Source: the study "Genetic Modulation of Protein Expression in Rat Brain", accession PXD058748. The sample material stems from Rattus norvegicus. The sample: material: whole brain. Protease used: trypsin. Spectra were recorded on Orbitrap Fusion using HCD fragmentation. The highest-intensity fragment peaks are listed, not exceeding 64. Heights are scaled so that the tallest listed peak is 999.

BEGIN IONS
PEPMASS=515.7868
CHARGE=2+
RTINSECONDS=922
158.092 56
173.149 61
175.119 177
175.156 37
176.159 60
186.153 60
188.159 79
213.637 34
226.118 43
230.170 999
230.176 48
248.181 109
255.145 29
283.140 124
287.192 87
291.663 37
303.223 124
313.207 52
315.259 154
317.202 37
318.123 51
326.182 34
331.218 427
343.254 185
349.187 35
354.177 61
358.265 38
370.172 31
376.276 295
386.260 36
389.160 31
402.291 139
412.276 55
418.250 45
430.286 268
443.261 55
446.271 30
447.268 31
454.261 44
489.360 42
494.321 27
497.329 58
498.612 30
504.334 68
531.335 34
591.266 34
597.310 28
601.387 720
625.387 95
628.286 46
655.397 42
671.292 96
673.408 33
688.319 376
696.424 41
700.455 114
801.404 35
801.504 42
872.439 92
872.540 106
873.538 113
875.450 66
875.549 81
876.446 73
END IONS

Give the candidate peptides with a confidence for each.
(tmt)-LPGQAC(cam)R, 99%

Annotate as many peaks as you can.
158.092 y1-NH3
175.119 y1
230.170 whole tag
315.259 a1
318.123 y2-NH3
343.254 b1
389.160 y3-NH3
497.329 b3
591.266 y5
625.387 b4
671.292 y6-NH3
688.319 y6
696.424 b5

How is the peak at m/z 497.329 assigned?
It is b3 at m/z 497.329: the first 3 residues (LPG), charge 1+.